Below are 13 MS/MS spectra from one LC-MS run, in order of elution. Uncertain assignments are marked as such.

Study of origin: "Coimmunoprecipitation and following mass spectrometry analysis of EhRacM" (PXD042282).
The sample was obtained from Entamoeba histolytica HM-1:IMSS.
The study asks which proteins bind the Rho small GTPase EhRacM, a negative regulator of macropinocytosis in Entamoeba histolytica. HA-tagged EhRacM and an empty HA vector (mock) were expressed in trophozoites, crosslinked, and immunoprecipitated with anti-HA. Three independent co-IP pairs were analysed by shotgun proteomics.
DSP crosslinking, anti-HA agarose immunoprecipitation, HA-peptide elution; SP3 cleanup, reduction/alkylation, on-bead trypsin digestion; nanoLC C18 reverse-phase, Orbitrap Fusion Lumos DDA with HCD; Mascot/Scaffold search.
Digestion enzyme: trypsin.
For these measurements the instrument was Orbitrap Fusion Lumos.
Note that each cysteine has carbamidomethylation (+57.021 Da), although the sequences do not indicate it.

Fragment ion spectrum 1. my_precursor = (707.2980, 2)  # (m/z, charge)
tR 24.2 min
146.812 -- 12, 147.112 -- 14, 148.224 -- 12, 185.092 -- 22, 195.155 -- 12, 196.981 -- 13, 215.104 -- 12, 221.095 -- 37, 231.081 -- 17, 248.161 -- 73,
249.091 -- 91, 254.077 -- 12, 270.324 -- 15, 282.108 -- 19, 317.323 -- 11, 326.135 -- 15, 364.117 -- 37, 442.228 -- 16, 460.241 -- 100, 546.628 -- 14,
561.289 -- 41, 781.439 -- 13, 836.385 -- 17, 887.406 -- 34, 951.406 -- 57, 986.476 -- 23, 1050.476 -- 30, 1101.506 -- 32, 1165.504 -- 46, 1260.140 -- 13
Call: M(ox)TDVDQM(ox)TPDTK [0.99]
Calculated monoisotopic mass: 1412.5799 Da
Fragment assignments: 147.11 is y1+; 248.16 is y2+; 460.24 is y4+; 561.29 is y5+; 836.39 is y7+; 951.41 is y8+; 1050.48 is y9+; 1165.50 is y10+; 249.09 is b2+; 364.12 is b3+; 442.23 is y4-H2O+; 887.41 is y8-CH4SO+; 986.48 is y9-CH4SO+; 1101.51 is y10-CH4SO+; 185.09 is b2-CH4SO+; 231.08 is b2-H2O+; 221.10 is a2+; 215.10 is DV internal

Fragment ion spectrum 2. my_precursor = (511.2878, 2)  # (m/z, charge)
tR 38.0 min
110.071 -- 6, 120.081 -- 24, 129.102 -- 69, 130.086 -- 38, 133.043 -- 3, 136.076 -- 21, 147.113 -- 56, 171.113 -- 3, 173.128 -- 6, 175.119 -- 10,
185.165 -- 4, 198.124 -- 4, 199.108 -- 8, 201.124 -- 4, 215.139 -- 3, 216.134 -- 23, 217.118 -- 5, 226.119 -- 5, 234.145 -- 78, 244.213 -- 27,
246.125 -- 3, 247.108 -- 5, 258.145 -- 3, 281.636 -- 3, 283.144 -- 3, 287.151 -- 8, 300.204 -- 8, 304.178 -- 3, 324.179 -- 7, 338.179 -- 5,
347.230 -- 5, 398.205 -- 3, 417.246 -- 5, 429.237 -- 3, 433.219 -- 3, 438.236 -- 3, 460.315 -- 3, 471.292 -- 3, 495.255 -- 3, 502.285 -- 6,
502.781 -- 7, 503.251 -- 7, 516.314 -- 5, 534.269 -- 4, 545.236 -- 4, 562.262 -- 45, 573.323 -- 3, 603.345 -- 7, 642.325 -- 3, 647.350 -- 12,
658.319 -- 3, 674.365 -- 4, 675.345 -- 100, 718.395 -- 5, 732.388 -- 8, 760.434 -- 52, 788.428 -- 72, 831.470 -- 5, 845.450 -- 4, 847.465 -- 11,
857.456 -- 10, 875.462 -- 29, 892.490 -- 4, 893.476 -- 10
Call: FREELISK [0.99]
Calculated monoisotopic mass: 1020.5604 Da
Fragment assignments: 147.11 is y1+; 234.15 is y2+; 347.23 is y3+; 460.32 is y4+; 718.40 is y6+; 304.18 is b2+; 433.22 is b3+; 562.26 is b4+; 281.64 is b4++; 675.35 is b5+; 338.18 is b5++; 788.43 is b6+; 875.46 is b7+; 438.24 is b7++; 129.10 is y1-H2O+; 130.09 is y1-NH3+; 216.13 is y2-H2O+; 217.12 is y2-NH3+; 287.15 is b2-NH3+; 545.24 is b4-NH3+; 658.32 is b5-NH3+; 857.46 is b7-H2O+; 534.27 is a4+; 647.35 is a5+; 760.43 is a6+; 847.47 is a7+; 502.29 is precursor-H2O++; 502.78 is precursor-NH3++; 173.13 is IS-CO internal; 201.12 is IS internal; 120.08 is immonium F

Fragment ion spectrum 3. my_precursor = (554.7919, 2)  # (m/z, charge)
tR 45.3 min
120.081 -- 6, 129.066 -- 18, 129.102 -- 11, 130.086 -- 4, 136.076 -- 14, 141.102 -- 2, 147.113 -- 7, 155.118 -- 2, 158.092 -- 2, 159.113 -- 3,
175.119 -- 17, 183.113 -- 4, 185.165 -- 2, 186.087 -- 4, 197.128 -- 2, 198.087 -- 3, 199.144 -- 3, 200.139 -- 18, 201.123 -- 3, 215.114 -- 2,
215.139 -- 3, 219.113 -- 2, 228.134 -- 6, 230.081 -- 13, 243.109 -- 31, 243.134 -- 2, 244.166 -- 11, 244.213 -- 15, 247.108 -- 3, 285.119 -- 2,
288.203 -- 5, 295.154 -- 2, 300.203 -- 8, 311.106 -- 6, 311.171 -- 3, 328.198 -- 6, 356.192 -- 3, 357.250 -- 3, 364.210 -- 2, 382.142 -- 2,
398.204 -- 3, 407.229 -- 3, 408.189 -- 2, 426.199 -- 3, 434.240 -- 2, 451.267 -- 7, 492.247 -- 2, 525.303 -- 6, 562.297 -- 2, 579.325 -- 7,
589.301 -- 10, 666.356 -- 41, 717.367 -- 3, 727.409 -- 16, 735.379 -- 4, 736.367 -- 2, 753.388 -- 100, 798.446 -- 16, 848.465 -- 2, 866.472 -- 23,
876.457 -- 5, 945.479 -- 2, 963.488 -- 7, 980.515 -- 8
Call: GANLSSQYLR [0.99]
Calculated monoisotopic mass: 1107.5673 Da
Fragment assignments: 175.12 is y1+; 288.20 is y2+; 451.27 is y3+; 579.33 is y4+; 666.36 is y5+; 753.39 is y6+; 866.47 is y7+; 980.52 is y8+; 129.07 is b2+; 243.11 is b3+; 356.19 is b4+; 158.09 is y1-NH3+; 434.24 is y3-NH3+; 562.30 is y4-NH3+; 735.38 is y6-H2O+; 736.37 is y6-NH3+; 848.47 is y7-H2O+; 963.49 is y8-NH3+; 426.20 is b5-NH3+; 215.11 is a3+; 328.20 is a4+; 183.11 is LS-H2O internal; 186.09 is AN internal; 200.14 is NL-CO internal; 201.12 is LS internal; 228.13 is NL internal; 492.25 is SQYL internal; 136.08 is immonium Y

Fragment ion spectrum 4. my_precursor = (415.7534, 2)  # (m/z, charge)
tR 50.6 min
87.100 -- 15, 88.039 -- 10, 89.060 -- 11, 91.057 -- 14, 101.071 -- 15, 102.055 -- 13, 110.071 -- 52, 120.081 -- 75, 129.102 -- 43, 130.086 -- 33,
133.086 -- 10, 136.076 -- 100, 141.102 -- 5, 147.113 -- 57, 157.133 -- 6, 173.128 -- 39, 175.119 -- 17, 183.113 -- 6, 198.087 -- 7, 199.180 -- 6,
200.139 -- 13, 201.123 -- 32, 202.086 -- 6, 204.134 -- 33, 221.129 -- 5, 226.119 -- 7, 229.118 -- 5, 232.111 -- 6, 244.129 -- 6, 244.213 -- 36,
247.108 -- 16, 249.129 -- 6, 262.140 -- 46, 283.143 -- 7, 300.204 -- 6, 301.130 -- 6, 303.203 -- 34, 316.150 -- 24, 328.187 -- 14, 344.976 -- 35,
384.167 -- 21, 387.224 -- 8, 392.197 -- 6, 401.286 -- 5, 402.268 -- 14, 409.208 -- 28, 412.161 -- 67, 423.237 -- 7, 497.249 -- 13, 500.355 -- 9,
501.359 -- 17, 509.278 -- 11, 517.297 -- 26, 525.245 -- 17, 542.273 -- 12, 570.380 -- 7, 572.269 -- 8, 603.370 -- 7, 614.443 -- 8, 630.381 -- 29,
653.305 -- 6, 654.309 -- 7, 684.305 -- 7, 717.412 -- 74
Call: ISIDVVGK [0.99]
Calculated monoisotopic mass: 829.4909 Da
Fragment assignments: 147.11 is y1+; 204.13 is y2+; 303.20 is y3+; 402.27 is y4+; 517.30 is y5+; 630.38 is y6+; 717.41 is y7+; 201.12 is b2+; 129.10 is y1-H2O+; 130.09 is y1-NH3+; 183.11 is b2-H2O+; 173.13 is a2+; 316.15 is SID internal; 328.19 is IDV internal; 88.04 is immonium D

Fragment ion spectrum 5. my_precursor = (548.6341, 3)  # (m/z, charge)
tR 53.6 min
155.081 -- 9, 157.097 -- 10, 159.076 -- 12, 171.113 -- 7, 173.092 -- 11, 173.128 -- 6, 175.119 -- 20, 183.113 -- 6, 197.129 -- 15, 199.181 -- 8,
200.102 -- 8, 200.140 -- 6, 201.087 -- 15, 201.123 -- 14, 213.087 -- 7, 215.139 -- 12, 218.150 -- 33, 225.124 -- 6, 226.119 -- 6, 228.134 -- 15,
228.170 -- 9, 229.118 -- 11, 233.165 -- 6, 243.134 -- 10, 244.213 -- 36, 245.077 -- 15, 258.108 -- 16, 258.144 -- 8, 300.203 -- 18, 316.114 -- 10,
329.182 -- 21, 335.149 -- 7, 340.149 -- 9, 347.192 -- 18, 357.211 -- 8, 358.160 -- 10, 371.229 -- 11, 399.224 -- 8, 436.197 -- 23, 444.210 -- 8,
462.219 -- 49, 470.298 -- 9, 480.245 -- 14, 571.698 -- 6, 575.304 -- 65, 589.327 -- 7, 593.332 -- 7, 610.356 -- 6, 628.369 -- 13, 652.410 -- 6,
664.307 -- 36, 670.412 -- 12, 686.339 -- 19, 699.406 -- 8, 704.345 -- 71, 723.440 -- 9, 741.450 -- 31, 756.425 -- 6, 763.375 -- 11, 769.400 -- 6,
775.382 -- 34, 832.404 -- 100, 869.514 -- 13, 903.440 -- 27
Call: VKEILSAAGAEIDEAK [0.99]
Calculated monoisotopic mass: 1642.8778 Da
Fragment assignments: 218.15 is y2+; 347.19 is y3+; 462.22 is y4+; 575.30 is y5+; 704.35 is y6+; 775.38 is y7+; 832.40 is y8+; 903.44 is y9+; 228.17 is b2+; 357.21 is b3+; 470.30 is b4+; 670.41 is b6+; 741.45 is b7+; 371.23 is b7++; 869.51 is b9+; 200.14 is y2-H2O+; 201.12 is y2-NH3+; 329.18 is y3-H2O+; 444.21 is y4-H2O+; 686.34 is y6-H2O+; 723.44 is b7-H2O+; 159.08 is SA internal; 173.09 is AE-CO internal; 200.10 is AAG internal; 201.09 is AE internal; 215.14 is EI-CO internal; 225.12 is EI-H2O internal; 229.12 is ID internal; 243.13 is EI internal; 245.08 is DE internal; 258.11 is GAE internal; 258.14 is KE internal; 316.11 is DEA internal; 340.15 is EID-H2O internal; 358.16 is EID internal

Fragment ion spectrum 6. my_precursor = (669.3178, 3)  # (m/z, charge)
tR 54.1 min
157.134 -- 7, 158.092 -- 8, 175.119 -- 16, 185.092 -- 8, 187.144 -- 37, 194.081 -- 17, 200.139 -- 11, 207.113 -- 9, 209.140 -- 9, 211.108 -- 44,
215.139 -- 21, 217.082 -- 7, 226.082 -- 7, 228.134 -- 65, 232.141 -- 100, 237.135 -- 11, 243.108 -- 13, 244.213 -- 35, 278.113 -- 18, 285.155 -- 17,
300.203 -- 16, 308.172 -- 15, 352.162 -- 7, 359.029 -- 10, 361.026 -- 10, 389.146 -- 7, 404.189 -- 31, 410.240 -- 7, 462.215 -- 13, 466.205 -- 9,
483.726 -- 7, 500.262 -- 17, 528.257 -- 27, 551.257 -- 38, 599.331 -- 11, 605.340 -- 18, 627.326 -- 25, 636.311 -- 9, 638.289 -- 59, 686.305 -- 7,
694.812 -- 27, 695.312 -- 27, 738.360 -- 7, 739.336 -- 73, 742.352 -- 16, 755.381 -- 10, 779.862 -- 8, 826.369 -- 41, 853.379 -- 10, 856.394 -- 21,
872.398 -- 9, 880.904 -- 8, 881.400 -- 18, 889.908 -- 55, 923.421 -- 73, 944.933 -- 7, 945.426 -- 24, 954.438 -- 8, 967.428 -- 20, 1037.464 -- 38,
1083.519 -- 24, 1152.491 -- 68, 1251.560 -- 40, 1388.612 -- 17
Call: VQGYGLHVDNPSTSFGDGR [0.99]
Calculated monoisotopic mass: 2004.9290 Da
Fragment assignments: 175.12 is y1+; 232.14 is y2+; 404.19 is y4+; 551.26 is y5+; 638.29 is y6+; 739.34 is y7+; 826.37 is y8+; 923.42 is y9+; 462.22 is y9++; 1037.46 is y10+; 1152.49 is y11+; 1251.56 is y12+; 1388.61 is y13+; 694.81 is y13++; 779.86 is y15++; 889.91 is y17++; 228.13 is b2+; 285.16 is b3+; 755.38 is b7+; 1083.52 is b10+; 158.09 is y1-NH3+; 686.31 is y13-NH3++; 742.35 is y14-H2O++; 880.90 is y17-H2O++; 881.40 is y17-NH3++; 944.93 is y18-H2O++; 945.43 is y18-NH3++; 211.11 is b2-NH3+; 738.36 is b7-NH3+; 200.14 is a2+; 185.09 is PS internal; 209.14 is HV-CO internal; 237.14 is HV internal; 278.11 is GYG internal; 308.17 is GLH internal; 352.16 is HVD internal; 466.21 is HVDN internal; 695.31 is y13++ 13C

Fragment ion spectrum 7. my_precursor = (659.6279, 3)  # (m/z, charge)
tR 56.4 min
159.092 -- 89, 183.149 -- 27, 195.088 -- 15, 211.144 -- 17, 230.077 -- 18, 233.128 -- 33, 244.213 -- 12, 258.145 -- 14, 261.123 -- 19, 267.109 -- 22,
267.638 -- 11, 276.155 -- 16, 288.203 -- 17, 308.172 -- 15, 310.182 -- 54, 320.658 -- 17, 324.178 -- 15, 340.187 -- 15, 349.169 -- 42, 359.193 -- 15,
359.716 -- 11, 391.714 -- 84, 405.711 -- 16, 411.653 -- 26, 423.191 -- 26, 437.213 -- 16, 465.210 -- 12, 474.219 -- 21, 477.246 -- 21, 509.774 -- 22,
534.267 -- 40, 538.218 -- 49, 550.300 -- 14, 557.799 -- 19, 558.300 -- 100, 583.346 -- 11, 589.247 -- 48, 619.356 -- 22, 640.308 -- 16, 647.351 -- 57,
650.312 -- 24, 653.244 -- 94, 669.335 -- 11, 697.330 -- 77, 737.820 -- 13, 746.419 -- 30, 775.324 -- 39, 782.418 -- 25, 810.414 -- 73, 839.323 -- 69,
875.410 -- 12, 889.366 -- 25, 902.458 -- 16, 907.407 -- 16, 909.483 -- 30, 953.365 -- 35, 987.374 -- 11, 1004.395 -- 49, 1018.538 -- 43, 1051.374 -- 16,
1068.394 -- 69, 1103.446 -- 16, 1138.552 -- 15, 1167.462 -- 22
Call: NSWGTSWGM(ox)DGYILMSR [0.60]
Fragment assignments: 619.36 is y5+; 310.18 is y5++; 782.42 is y6+; 391.71 is y6++; 159.09 is immonium W
Likely also present: YPIEHGIVNNWDDM(ox)EK [z=3] - 261.12 is b2+; 276.16 is y2+; 423.19 is y3+; 538.22 is y4+; 640.31 is b5+; 653.24 is y5+; 697.33 is b6+; 810.41 is b7+; 839.32 is y6+; 909.48 is b8+; 953.37 is y7+

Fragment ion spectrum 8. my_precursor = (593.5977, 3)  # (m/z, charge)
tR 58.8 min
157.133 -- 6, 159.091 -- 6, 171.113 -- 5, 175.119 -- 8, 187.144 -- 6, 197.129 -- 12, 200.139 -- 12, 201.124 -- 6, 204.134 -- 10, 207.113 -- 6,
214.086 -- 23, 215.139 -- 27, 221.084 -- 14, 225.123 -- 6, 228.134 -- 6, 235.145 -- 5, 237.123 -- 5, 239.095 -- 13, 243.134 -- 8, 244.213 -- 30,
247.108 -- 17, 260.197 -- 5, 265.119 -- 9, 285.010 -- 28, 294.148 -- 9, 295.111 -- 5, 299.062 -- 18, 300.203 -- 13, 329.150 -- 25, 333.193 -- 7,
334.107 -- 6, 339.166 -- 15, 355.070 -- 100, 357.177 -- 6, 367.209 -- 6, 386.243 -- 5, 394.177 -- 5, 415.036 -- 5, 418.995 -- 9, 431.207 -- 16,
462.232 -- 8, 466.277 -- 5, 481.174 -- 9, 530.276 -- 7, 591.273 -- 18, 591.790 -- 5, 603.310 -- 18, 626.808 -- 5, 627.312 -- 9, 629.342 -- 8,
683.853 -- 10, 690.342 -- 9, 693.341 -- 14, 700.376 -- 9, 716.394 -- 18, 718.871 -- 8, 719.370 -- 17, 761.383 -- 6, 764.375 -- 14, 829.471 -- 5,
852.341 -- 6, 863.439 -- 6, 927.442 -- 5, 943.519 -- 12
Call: FM(ox)DALEEYAYVHM(ox)K [0.90]
Calculated monoisotopic mass: 1777.7691 Da
Fragment assignments: 294.15 is y2+; 431.21 is y3+; 530.28 is y4+; 693.34 is y5+; 764.38 is y6+; 927.44 is y7+; 295.11 is b2+; 481.17 is b4+; 852.34 is b7+; 367.21 is y3-CH4SO+; 466.28 is y4-CH4SO+; 629.34 is y5-CH4SO+; 700.38 is y6-CH4SO+; 863.44 is y7-CH4SO+

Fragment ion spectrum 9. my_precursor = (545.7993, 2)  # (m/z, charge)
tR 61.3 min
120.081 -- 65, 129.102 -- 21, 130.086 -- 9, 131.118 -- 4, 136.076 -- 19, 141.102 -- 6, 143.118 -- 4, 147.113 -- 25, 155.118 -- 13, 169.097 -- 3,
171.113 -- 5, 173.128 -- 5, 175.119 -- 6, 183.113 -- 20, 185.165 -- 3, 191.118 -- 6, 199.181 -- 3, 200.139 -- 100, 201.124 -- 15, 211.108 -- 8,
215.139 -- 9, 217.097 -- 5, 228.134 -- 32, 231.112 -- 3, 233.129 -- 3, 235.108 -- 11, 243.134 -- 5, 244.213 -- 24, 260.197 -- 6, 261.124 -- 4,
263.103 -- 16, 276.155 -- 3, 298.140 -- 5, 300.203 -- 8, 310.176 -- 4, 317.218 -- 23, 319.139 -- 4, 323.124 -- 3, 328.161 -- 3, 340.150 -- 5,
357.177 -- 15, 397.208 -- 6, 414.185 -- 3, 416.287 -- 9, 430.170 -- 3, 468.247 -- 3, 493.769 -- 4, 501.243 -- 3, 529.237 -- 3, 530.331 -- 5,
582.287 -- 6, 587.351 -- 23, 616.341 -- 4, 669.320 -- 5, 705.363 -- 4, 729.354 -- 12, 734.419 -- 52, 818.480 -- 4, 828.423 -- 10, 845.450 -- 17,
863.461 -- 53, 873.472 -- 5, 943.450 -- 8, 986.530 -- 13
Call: NLEFGNVGLK [0.99]
Calculated monoisotopic mass: 1089.5819 Da
Fragment assignments: 147.11 is y1+; 260.20 is y2+; 317.22 is y3+; 416.29 is y4+; 530.33 is y5+; 587.35 is y6+; 734.42 is y7+; 863.46 is y8+; 228.13 is b2+; 357.18 is b3+; 129.10 is y1-H2O+; 130.09 is y1-NH3+; 845.45 is y8-H2O+; 211.11 is b2-NH3+; 340.15 is b3-NH3+; 200.14 is a2+; 143.12 is GL-CO internal; 171.11 is GL internal; 215.14 is LE-CO internal; 243.13 is LE internal; 319.14 is FGN internal; 328.16 is GNVG internal; 120.08 is immonium F

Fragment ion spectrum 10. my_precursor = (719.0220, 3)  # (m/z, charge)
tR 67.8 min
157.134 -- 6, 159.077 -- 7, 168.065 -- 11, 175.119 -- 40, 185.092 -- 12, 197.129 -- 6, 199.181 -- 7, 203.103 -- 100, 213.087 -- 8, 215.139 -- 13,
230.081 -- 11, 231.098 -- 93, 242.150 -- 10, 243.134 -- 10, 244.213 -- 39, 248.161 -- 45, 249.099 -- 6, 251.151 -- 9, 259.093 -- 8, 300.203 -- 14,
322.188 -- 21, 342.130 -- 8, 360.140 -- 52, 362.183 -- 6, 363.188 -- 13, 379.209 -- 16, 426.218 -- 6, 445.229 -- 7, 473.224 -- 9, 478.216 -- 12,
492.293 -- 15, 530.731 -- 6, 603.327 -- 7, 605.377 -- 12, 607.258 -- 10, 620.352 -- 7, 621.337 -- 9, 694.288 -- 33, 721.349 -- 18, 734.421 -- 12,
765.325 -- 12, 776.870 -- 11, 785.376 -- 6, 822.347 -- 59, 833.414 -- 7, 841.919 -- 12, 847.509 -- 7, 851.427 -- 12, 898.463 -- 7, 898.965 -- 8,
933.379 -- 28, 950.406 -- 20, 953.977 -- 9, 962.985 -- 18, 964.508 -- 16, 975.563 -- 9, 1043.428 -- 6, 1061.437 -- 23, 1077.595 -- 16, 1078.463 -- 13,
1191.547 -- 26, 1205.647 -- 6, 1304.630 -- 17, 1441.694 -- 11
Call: TEEIIQHLLQQGASEDDTK [0.99]
Calculated monoisotopic mass: 2154.0441 Da
Fragment assignments: 248.16 is y2+; 363.19 is y3+; 478.22 is y4+; 607.26 is y5+; 694.29 is y6+; 765.33 is y7+; 822.35 is y8+; 950.41 is y9+; 1078.46 is y10+; 1191.55 is y11+; 1304.63 is y12+; 1441.69 is y13+; 721.35 is y13++; 785.38 is y14++; 841.92 is y15++; 898.46 is y16++; 962.99 is y17++; 231.10 is b2+; 360.14 is b3+; 473.22 is b4+; 851.43 is b7+; 426.22 is b7++; 964.51 is b8+; 1077.60 is b9+; 1205.65 is b10+; 603.33 is b10++; 933.38 is y9-NH3+; 1061.44 is y10-NH3+; 530.73 is y10-H2O++; 776.87 is y14-NH3++; 953.98 is y17-H2O++; 213.09 is b2-H2O+; 342.13 is b3-H2O+; 833.41 is b7-H2O+; 203.10 is a2+; 445.23 is a4+; 159.08 is AS internal; 215.14 is EI-CO internal; 242.15 is IQ internal; 243.13 is EI internal; 251.15 is HL internal; 259.09 is EE internal; 379.21 is IQH internal; 492.29 is IIQH internal; 898.97 is y16++ 13C

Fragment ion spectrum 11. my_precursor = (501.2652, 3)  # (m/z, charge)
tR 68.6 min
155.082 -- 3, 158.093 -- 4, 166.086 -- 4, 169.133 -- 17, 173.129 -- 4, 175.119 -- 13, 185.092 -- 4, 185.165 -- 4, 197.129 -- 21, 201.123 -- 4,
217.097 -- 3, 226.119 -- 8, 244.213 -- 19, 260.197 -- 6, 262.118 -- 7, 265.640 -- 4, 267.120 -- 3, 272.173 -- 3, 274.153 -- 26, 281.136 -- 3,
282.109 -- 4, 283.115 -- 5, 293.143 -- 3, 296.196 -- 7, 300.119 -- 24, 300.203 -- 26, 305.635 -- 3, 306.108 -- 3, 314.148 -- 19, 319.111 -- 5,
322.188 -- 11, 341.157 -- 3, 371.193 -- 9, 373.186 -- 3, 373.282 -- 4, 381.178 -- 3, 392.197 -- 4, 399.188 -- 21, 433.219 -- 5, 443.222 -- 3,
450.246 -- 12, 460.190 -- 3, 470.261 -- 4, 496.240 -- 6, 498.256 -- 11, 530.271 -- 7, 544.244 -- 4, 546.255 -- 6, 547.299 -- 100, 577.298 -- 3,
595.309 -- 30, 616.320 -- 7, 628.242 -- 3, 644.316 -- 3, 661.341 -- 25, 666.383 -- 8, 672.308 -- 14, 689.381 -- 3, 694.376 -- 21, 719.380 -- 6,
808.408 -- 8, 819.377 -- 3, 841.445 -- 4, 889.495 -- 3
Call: VPVPSDVFNPQFR [0.99]
Calculated monoisotopic mass: 1500.7725 Da
Fragment assignments: 175.12 is y1+; 322.19 is y2+; 450.25 is y3+; 547.30 is y4+; 274.15 is y4++; 661.34 is y5+; 808.41 is y6+; 197.13 is b2+; 296.20 is b3+; 595.31 is b6+; 694.38 is b7+; 841.45 is b8+; 158.09 is y1-NH3+; 433.22 is y3-NH3+; 530.27 is y4-NH3+; 265.64 is y4-NH3++; 644.32 is y5-NH3+; 577.30 is b6-H2O+; 169.13 is a2+; 666.38 is a7+; 185.09 is PS internal; 226.12 is PQ internal; 262.12 is FN internal; 282.11 is PSD-H2O internal; 300.12 is PSD internal; 373.19 is PQF internal; 399.19 is VPSD internal; 496.24 is PVPSD internal; 546.26 is PSDVF internal

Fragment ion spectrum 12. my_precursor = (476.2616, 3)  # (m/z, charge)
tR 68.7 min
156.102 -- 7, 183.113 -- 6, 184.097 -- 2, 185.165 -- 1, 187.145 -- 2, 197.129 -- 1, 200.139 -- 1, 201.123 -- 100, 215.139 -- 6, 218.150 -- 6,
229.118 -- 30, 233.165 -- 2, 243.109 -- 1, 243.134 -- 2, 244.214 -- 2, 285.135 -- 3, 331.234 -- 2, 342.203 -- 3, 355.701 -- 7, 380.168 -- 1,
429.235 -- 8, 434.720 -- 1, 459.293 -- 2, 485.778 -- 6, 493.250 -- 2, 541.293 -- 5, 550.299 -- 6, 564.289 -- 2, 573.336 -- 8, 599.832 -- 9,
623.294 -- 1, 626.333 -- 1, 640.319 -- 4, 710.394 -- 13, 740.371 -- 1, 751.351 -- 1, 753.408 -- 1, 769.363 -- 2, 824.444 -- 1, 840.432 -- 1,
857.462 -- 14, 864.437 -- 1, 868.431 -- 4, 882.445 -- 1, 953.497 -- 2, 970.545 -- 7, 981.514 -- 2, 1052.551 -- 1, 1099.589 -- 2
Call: DIVEIFHNQLAK [0.99]
Calculated monoisotopic mass: 1425.7616 Da
Fragment assignments: 218.15 is y2+; 331.23 is y3+; 459.29 is y4+; 573.34 is y5+; 710.39 is y6+; 355.70 is y6++; 857.46 is y7+; 429.24 is y7++; 970.55 is y8+; 485.78 is y8++; 1099.59 is y9+; 550.30 is y9++; 599.83 is y10++; 229.12 is b2+; 200.14 is y2-H2O+; 840.43 is y7-NH3+; 541.29 is y9-H2O++; 201.12 is a2+; 215.14 is EI-CO internal; 243.11 is NQ internal; 243.13 is EI internal; 285.14 is FH internal; 342.20 is IVE internal; 380.17 is HNQ internal; 493.25 is HNQL internal

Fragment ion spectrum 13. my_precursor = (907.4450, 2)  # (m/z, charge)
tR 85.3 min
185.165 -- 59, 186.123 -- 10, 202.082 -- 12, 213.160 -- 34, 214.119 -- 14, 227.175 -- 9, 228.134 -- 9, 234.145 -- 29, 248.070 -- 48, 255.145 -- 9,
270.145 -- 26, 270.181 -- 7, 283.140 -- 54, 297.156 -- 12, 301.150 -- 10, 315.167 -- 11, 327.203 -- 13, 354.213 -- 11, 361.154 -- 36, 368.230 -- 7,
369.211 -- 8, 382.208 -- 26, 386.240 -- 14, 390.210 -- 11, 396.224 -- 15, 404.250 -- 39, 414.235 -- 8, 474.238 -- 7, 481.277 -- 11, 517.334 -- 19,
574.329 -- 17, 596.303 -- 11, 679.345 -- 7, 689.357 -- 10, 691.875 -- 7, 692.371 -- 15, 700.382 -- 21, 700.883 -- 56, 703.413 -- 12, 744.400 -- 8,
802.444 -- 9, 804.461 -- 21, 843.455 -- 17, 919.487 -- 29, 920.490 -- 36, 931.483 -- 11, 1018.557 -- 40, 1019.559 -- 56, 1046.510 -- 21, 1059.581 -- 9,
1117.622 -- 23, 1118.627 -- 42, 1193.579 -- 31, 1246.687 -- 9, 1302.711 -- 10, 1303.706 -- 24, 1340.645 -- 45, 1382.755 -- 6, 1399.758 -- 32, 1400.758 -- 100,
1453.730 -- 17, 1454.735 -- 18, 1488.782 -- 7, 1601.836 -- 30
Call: SCIIFFDEIDAIGGTR [0.99]
Calculated monoisotopic mass: 1812.8716 Da
Fragment assignments: 390.21 is y4+; 574.33 is y6+; 689.36 is y7+; 802.44 is y8+; 931.48 is y9+; 1046.51 is y10+; 1193.58 is y11+; 1340.65 is y12+; 1453.73 is y13+; 248.07 is b2+; 361.15 is b3+; 474.24 is b4+; 1454.74 is y13+ 13C
Likely also present: VLGGSPGQVVDTWLGLSK [z=2] - 213.16 is b2+; 234.15 is y2+; 270.18 is b3+; 327.20 is b4+; 404.25 is y4+; 414.24 is b5+; 517.33 is y5+; 703.41 is y6+; 804.46 is y7+; 919.49 is y8+; 1018.56 is y9+; 1117.62 is y10+; 1302.71 is y12+; 1399.76 is y13+